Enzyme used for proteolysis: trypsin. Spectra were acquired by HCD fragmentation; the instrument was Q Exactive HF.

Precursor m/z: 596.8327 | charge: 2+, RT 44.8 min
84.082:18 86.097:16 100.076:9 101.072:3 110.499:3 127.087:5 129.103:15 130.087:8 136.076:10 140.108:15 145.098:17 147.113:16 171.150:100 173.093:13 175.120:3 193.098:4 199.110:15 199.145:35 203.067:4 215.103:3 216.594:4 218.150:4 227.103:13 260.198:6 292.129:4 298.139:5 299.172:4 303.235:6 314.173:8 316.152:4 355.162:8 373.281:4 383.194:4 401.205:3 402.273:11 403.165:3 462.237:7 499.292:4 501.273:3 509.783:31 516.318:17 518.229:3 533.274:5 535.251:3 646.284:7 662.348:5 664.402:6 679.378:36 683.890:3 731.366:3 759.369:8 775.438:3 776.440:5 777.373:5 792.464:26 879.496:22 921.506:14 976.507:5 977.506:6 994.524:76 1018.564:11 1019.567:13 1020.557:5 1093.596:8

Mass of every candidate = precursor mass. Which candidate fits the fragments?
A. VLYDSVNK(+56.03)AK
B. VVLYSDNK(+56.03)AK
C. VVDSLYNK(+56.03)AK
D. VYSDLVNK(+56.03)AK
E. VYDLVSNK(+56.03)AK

Chosen: C (VVDSLYNK(+56.03)AK).

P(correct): 90%
Interpreted peaks: Imm-K-NH3 at 84.08 | Imm-L/I at 86.10 | y1-H2O at 129.10 | y1-NH3 at 130.09 | Imm-Y at 136.08 | y1 at 147.11 | a2 at 171.15 | b2 at 199.15 | int DS at 203.07 | int VD at 215.10 | y2 at 218.15 | int DSL-H2O at 298.14 | int NK(+56.03) at 299.17 | b3 at 314.17 | int DSL at 316.15 | b4-H2O at 383.19 | b4 at 401.21 | y3 at 402.27 | int YNK(+56.03) at 462.24 | y4-NH3 at 499.29 | y4 at 516.32 | int YNK(+56.03)A at 533.27 | y5-NH3 at 662.35 | y5 at 679.38 | y6-NH3 at 775.44 | y6 at 792.46 | y7 at 879.50 | y8-H2O at 976.51 | y8-NH3 at 977.51 | y8 at 994.52 | y9 at 1093.60